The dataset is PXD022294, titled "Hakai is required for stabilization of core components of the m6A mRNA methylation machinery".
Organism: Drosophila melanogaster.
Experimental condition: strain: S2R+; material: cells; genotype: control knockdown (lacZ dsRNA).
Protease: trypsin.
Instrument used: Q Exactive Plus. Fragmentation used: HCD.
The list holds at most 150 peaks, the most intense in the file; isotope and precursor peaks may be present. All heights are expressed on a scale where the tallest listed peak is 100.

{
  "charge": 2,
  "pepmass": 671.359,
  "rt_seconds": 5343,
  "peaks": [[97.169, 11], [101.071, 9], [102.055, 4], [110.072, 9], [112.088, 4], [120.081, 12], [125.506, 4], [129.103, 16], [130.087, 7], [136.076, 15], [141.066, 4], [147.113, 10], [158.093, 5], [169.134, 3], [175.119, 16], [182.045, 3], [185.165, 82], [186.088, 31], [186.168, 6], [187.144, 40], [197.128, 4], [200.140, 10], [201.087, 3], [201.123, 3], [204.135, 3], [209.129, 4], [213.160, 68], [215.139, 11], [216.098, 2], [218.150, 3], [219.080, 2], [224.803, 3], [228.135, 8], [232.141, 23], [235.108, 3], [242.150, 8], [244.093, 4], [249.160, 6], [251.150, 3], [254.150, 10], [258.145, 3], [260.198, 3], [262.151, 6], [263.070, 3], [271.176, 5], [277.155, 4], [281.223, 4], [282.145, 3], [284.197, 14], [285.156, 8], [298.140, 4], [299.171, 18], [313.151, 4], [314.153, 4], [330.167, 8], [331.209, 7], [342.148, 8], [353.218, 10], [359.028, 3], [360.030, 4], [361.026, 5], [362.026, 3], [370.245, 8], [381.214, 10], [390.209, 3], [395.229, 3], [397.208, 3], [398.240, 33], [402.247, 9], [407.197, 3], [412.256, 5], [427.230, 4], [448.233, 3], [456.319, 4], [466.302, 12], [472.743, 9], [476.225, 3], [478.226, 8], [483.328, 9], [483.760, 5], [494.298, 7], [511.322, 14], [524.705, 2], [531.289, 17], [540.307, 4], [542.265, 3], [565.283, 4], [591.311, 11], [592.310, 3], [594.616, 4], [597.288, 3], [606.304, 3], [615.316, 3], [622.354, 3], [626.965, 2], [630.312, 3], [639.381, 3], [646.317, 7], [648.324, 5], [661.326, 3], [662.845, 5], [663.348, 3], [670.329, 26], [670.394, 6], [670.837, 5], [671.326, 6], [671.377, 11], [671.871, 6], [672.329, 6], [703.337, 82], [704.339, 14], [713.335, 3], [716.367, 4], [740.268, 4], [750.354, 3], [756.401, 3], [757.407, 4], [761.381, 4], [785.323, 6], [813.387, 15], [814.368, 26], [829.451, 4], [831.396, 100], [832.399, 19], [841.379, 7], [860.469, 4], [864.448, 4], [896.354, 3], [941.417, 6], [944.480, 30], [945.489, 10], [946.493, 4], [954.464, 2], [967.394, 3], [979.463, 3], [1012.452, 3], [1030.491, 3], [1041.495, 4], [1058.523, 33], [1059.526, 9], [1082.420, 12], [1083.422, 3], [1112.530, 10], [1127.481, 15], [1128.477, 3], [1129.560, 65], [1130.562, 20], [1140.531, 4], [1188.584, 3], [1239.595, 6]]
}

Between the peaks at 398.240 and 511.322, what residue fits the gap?
Here the gap is 113.082, a match for leucine or isoleucine (L/I) with its residue mass of 113.084.

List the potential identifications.
LVANIQGDEAVGR (confident, 99%)

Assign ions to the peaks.
101.071 imm. Q; 102.055 imm. E; 112.088 imm. R-17; 158.093 y1-17; 175.119 y1; 185.165 a2; 186.088 int. AN; 186.168 a2 M+1; 200.140 int. NI-28; 201.087 int. EA; 213.160 b2; 228.135 int. NI; 232.141 y2; 242.150 int. IQ; 284.197 b3; 285.156 int. VAN; 299.171 int. ANI; 331.209 y3; 370.245 a4; 381.214 b4-17; 398.240 b4; 402.247 y4; 407.197 y8-18(2+); 427.230 int. ANIQ; 472.743 y9(2+); 483.328 a5; 494.298 b5-17; 511.322 b5; 531.289 y5; 565.283 y11(2+); 606.304 y12-17(2+); 622.354 b6-17; 639.381 b6; 646.317 y6; 662.845 prec-17(2+); 663.348 prec-17(2+) M+1; 703.337 y7; 704.339 y7 M+1; 813.387 y8-18; 814.368 y8-17; 831.396 y8; 832.399 y8 M+1; 944.480 y9; 945.489 y9 M+1; 946.493 y9 M+2; 1041.495 y10-17; 1058.523 y10; 1059.526 y10 M+1; 1112.530 y11-17; 1129.560 y11; 1130.562 y11 M+1

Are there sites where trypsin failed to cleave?
No.

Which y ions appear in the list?
y1, y2, y3, y4, y5, y6, y7, y8, y9, y10 and y11.

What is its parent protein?
Isoform 3 of Carboxypeptidase D (svr, P42787-3), residues 94 to 106 (not unique: other genes encoding it, 2).

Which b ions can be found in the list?
b2, b3, b4, b5 and b6.